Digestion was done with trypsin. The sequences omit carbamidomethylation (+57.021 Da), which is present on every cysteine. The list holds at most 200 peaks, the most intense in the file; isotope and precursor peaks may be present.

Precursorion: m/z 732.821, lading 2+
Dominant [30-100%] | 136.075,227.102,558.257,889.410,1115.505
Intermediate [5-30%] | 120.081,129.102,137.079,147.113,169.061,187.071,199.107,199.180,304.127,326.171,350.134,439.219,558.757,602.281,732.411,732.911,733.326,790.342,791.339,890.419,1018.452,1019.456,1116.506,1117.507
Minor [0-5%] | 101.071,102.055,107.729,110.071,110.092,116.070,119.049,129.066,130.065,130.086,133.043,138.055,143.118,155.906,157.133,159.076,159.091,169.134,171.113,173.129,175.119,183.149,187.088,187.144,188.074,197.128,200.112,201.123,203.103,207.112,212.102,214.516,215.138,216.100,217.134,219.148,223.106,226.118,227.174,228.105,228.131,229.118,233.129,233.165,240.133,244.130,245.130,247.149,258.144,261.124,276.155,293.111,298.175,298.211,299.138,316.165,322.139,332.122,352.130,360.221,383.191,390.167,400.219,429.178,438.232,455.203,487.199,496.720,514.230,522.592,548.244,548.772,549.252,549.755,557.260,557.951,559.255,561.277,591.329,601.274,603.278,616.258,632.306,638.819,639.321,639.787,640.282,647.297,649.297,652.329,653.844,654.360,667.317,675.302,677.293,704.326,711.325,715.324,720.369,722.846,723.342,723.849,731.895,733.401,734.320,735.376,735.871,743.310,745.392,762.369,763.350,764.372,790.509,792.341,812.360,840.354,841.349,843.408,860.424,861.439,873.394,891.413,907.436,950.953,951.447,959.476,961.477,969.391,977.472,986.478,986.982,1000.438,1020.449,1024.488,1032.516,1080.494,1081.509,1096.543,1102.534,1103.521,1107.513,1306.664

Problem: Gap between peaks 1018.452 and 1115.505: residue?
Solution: The two peaks differ by 97.053; this matches proline (P), residue mass 97.053.

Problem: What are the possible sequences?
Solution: EGYPEVGMYYEK - 99%

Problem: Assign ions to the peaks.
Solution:
147.113 → y1 +K
276.155 → y2 +E
439.219 → y3 +Y
602.281 → y4 +Y
790.342 → y6 +GM
889.410 → y7 +V
1018.452 → y8 +E
1115.505 → y9 +P
558.257 → y9++
639.787 → y10++ +Y
187.071 → b2 +EG
350.134 → b3 +Y
675.302 → b6 +PEV
129.102 → y1-H2O
130.086 → y1-NH3
258.144 → y2-H2O
1000.438 → y8-H2O
549.252 → y9-H2O++
169.061 → b2-H2O
332.122 → b3-H2O
429.178 → b4-H2O
102.055 → a1
159.076 → a2
322.139 → a3
199.107 → PE-CO internal
201.123 → EV-CO internal
227.102 → PE internal
229.118 → EV internal
233.129 → YP-CO internal
261.124 → YP internal
293.111 → YE internal
326.171 → PEV internal
352.130 → GMY internal
383.191 → PEVG internal
390.167 → YPE internal
514.230 → PEVGM internal
677.293 → PEVGMY internal
136.075 → Y immonium
137.079 → Y immonium isotope
188.074 → b2 isotope
200.112 → PE-CO internal isotope
228.105 → PE internal isotope
549.755 → y9-H2O++ isotope
558.757 → y9++ isotope
559.255 → y9++ 2nd isotope
791.339 → y6 isotope
792.341 → y6 2nd isotope
890.419 → y7 isotope
1019.456 → y8 isotope
1116.506 → y9 isotope
1117.507 → y9 2nd isotope

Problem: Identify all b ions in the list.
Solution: b2, b3 and b6.